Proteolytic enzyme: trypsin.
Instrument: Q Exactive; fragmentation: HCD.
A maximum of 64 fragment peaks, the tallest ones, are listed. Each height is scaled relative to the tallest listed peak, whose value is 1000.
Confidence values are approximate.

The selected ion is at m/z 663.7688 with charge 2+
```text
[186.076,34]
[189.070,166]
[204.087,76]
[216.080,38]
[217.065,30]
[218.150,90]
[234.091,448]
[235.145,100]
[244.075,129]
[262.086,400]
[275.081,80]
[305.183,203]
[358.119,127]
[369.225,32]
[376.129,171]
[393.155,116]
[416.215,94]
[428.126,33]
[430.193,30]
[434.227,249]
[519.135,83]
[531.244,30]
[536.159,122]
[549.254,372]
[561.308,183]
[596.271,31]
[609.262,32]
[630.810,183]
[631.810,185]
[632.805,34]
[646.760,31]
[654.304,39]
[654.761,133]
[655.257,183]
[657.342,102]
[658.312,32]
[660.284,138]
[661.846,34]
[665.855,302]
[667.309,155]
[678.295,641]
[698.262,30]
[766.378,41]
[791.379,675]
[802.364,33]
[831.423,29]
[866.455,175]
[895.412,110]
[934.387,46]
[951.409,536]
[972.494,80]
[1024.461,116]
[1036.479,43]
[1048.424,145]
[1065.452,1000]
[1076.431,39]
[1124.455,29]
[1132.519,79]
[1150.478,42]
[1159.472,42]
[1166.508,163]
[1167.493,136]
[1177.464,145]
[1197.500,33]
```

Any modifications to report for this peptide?
Yes: carbamidomethylation on C1 and carbamidomethylation on C4.

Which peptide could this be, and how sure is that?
{"C[Carbamidomethyl]TNC[Carbamidomethyl]LEDESAK": 0.99}

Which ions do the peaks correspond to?
218.15,y(2) +AK
305.18,y(3) +S
434.23,y(4) +E
549.25,y(5) +D
678.30,y(6) +E
791.38,y(7) +L
951.41,y(8) +C[Carbamidomethyl]
1065.45,y(9) +N
1166.51,y(10) +T
262.09,b(2) +C[Carbamidomethyl]T
376.13,b(3) +N
536.16,b(4) +C[Carbamidomethyl]
416.22,y(4)-H2O
531.24,y(5)-H2O
660.28,y(6)-H2O
934.39,y(8)-NH3
1048.42,y(9)-NH3
244.08,b(2)-H2O
358.12,b(3)-H2O
519.14,b(4)-NH3
234.09,a(2)
654.76,p-H2O(2+)
655.26,p-NH3(2+)
275.08,int(NC[Carbamidomethyl])
Apparently also in the isolation window: GDKEEVAYEER (2+, m/z 662.80): b(4) 430.19, y(4) 596.27, y(5) 667.31, y(6) 766.38, y(7) 895.41, y(8) 1024.46